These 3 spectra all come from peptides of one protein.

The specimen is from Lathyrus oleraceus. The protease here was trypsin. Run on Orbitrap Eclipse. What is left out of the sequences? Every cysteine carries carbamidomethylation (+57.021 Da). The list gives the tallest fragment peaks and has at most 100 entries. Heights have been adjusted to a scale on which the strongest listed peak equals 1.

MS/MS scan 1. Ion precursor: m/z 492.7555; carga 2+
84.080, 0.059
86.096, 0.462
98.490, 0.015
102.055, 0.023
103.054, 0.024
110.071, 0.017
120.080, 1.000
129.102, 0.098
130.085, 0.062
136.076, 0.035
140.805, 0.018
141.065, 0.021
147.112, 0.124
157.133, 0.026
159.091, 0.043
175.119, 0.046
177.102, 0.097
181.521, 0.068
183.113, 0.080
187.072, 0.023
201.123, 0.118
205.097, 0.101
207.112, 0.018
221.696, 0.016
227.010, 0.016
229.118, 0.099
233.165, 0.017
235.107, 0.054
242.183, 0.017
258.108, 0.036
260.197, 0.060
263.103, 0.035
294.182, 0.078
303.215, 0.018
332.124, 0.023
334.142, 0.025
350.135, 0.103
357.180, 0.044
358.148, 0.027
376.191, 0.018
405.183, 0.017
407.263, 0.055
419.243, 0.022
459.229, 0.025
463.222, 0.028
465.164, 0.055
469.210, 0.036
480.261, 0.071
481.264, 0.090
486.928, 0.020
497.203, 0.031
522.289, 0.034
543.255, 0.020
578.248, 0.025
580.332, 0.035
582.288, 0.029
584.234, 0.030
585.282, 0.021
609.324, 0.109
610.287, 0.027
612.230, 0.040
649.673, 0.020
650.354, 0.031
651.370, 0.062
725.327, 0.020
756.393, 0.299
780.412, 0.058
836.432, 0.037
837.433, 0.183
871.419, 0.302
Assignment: IDFSDFLK
Est. probability: 99%
Ion assignments: 84.080 immonium K-NH3 | 86.096 immonium L/I | 120.080 immonium F | 129.102 y1-H2O | 130.085 y1-NH3 | 147.112 y1 | 201.123 a2 | 207.112 int. FS-CO | 229.118 b2 | 235.107 int. FS | 260.197 y2 | 263.103 int. DF | 332.124 int. DFS-H2O | 350.135 int. DFS | 376.191 b3 | 407.263 y3 | 463.222 b4 | 465.164 int. DFSD | 497.203 int. FSDF | 522.289 y4 | 578.248 b5 | 609.324 y5 | 725.327 b6 | 756.393 y6 | 871.419 y7

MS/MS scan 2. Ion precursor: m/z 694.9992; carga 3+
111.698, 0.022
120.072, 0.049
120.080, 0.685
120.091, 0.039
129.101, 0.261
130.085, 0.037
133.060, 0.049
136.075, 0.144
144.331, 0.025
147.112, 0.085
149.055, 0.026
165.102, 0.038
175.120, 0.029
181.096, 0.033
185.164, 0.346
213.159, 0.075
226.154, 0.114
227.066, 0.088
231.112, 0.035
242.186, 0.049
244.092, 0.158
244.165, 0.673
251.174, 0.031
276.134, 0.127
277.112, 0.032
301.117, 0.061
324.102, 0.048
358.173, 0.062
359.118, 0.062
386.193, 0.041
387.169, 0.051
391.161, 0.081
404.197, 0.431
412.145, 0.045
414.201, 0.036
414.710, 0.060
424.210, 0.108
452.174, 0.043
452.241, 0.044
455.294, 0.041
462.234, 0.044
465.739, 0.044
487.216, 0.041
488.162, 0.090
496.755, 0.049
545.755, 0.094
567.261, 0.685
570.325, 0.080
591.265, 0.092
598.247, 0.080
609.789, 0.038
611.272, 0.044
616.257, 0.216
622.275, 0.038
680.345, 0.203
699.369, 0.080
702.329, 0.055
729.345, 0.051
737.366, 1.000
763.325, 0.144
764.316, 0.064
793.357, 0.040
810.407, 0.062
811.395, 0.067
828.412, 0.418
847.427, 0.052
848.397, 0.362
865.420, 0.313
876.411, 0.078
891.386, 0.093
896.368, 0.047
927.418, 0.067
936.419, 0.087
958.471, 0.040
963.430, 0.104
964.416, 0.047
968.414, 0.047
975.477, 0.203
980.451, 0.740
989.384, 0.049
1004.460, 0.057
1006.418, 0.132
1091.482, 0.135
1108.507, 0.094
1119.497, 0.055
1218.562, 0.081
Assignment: VLKNDEEFQDQGIYCPK
Est. probability: 99%
Ion assignments: 120.080 immonium F | 129.101 y1-H2O | 130.085 y1-NH3 | 136.075 immonium Y | 147.112 y1 | 185.164 a2 | 213.159 b2 | 226.154 y2-H2O | 242.186 int. LK | 244.092 int. QD | 244.165 y2 | 276.134 int. FQ | 301.117 int. DQG | 324.102 int. YC | 358.173 int. KND | 359.118 int. NDE | 387.169 y3-NH3 | 391.161 int. FQD | 404.197 y3 | 414.201 int. DQGI | 414.710 b7²⁺ | 455.294 b4 | 462.234 int. QGIY | 487.216 int. KNDE | 488.162 int. NDEE | 545.755 y9-H2O²⁺ | 567.261 y4 | 570.325 b5 | 609.789 b10²⁺ | 680.345 y5 | 699.369 b6 | 702.329 b12²⁺ | 737.366 y6 | 810.407 b7-H2O | 811.395 b7-NH3 | 828.412 b7 | 848.397 y7-NH3 | 865.420 y7 | 927.418 y15-NH3²⁺ | 963.430 y8-NH3 | 975.477 b8 | 980.451 y8 | 1091.482 y9-NH3 | 1108.507 y9 | 1218.562 b10

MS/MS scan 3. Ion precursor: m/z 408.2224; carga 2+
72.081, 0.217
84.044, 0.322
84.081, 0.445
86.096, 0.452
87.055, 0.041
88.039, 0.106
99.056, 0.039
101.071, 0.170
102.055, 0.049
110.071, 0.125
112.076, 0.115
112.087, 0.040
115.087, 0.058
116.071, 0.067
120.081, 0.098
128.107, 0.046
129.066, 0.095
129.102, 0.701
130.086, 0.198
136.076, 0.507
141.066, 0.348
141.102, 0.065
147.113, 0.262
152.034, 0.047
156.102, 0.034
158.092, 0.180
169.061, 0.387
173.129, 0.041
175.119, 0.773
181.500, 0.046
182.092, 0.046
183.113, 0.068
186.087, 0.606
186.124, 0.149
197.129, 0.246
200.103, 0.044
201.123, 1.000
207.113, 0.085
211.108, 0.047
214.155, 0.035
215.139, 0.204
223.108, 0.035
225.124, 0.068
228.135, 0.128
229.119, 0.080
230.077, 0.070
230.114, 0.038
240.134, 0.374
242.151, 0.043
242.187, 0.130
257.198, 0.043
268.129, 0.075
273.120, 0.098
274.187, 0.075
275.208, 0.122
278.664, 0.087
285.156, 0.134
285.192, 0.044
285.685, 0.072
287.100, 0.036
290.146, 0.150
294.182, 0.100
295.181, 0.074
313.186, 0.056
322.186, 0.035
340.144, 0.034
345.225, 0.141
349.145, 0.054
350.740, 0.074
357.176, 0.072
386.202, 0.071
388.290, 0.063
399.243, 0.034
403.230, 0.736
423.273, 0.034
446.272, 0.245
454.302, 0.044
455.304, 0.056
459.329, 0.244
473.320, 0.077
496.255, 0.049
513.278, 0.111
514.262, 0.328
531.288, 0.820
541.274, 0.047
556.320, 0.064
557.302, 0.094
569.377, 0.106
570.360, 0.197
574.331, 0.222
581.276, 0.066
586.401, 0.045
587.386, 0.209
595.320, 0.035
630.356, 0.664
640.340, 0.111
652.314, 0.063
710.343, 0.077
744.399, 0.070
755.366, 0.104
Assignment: ANVQLDR
Est. probability: 99%
Ion assignments: 72.081 immonium V | 84.044 immonium Q-NH3 | 86.096 immonium L/I | 87.055 immonium N | 88.039 immonium D | 101.071 immonium Q | 112.087 immonium R-NH3 | 158.092 a2 | 169.061 b2-NH3 | 175.119 y1 | 186.087 b2 | 268.129 b3-NH3 | 273.120 y2-NH3 | 285.156 b3 | 290.146 y2 | 386.202 y3-NH3 | 403.230 y3 | 513.278 y4-H2O | 514.262 y4-NH3 | 531.288 y4 | 630.356 y5 | 744.399 y6
Probably co-isolated: DLQALKK, charge 2, m/z 408.25; its peaks: 147.113 y1 | 229.119 b2 | 275.208 y2 | 357.176 b3 | 388.290 y3 | 459.329 y4 | 587.386 y5

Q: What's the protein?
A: Inactive ATP-dependent zinc metalloprotease FTSHI 4 (KIW84_051984, A0A9D4WMH4, Pisum sativum).

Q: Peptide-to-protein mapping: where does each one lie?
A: ANVQLDR (96-102), IDFSDFLK (134-141), VLKNDEEFQDQGIYCPK (321-337).

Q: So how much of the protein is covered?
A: 32 of 842 residues, which is 4%.